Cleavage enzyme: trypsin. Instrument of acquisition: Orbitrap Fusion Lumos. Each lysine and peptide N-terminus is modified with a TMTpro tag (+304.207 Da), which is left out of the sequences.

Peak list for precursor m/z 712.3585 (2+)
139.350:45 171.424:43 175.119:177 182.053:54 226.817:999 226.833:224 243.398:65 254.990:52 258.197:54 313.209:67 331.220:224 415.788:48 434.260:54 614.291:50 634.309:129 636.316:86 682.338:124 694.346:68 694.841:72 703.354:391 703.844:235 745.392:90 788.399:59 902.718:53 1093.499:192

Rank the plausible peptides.
ESDNVEDRR
Confidence: 95%

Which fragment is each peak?
175.119 y(1), 313.209 y(2)-18, 331.220 y(2), 434.260 b(1), 636.316 b(3), 703.354 precursor-18^2, 703.844 precursor-17^2, 788.399 y(6), 1093.499 b(7)